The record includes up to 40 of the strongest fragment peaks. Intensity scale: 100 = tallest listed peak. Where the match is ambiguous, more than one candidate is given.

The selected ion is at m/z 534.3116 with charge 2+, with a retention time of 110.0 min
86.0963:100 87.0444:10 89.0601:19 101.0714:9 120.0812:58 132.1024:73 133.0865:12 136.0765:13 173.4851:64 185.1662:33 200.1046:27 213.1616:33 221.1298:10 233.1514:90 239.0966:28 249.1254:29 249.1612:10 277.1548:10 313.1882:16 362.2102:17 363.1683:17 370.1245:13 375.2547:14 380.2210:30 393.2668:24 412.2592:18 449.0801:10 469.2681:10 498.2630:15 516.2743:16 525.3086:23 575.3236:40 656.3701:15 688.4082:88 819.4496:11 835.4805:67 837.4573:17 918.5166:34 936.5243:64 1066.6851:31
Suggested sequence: VLAQYIFTL (confidence 0.99)
Modified residues: none
Chemical formula: C53H82N10O13
Theoretical neutral mass: 1066.6063 Da
Precursor mass error: +2.2 ppm
Matched intensity: 77%
Bond coverage: 6 of 8
From protein: Cytosolic 5'-nucleotidase 3A (NT5C3A, Q9H0P0)
Position in protein: 30-38
Taxon: Homo sapiens
Stretches of unproven order: V1-L2, A3-Q4
Annotated peaks:
86.0963 → Imm-L/I
101.0714 → Imm-Q
120.0812 → Imm-F
132.1024 → y1
136.0765 → Imm-Y
185.1662 → a2
200.1046 → internal-AQ
213.1616 → b2
221.1298 → internal-FT-CO
233.1514 → y2
249.1254 → internal-FT
249.1612 → internal-YI-CO
277.1548 → internal-YI
313.1882 → internal-LAQ
362.2102 → y3-H2O
363.1683 → internal-AQY
380.2210 → y3
412.2592 → b4
525.3086 → precursor-H2O^2
575.3236 → b5
656.3701 → y5
688.4082 → b6
835.4805 → b7
837.4573 → y7-H2O
918.5166 → b8-H2O
936.5243 → b8

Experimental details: Source species: Homo sapiens. HLA-I complexes from SK-N-MC/HLA-A*02:01 cells were immunoprecipitated (bb7.2 then w6/32) and acid-eluted. Peptides were fractionated on monolithic C18 RP-HPLC into pools, then analysed label-free on an Orbitrap Fusion. Sample conditions: run type: fraction series; strain: SK-N-MC expressing HLA-A*02:01; material: cells; health: Ewing sarcoma; treatment: untreated; extract: HLA class I peptides (bb7.2 immunoprecipitation); fraction: 5. Undigested sample; no protease applied. MS used: Orbitrap Fusion.